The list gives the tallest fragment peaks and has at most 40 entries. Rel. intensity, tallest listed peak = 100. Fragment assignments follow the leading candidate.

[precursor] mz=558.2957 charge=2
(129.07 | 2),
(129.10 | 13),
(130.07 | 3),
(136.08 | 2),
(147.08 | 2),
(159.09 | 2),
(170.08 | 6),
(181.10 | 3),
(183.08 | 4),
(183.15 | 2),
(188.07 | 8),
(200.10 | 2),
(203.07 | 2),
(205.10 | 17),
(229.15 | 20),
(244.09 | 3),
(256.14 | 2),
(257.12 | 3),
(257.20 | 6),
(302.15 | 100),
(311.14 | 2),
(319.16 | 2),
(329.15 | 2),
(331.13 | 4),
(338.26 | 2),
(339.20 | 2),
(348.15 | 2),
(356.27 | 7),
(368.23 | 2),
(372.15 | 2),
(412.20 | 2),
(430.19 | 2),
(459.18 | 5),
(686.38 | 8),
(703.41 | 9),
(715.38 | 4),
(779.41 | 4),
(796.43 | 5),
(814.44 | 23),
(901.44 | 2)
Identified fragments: 205.10 y1 +W, 302.15 y2 +P, 257.20 b2 +KK, 356.27 b3 +V, 686.38 b6 +SDQ, 814.44 b7 +Q, 412.20 y3-H2O, 338.26 b3-H2O, 796.43 b7-H2O, 203.07 int. SD, 244.09 int. DQ, 257.12 int. QQ, 331.13 int. SDQ, 372.15 int. DQQ, 430.19 int. VSDQ, 459.18 int. SDQQ, 159.09 imm. W
Proposed peptide: KKVSDQQPW (99%)
Mass error: -0.2 ppm
Matched intensity: 66%
Bonds covered: 5 of 8
From protein: glutamine synthetase (gln-6, O02225)
Position in protein: 126-134
Taxon: Caenorhabditis elegans
Peptide ends: one end was not made by the enzyme
Order not shown by the fragments: S4-Q6

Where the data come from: Sample from Caenorhabditis elegans. Sample conditions: strain: syp-4::ha(ie29); gfp::cosa-1(meIs8); genotype: HA-tagged SYP-4, GFP-tagged COSA-1; material: meiotic nuclei from germline; time: young adult (48 hours after L1); medium: peptone-enriched nematode growth medium with E. coli OP50; treatment: bait: anti-HA antibody (SYP-4::HA); extract: anti-HA immunoprecipitation, in-gel digestion. The digestion used chymotrypsin.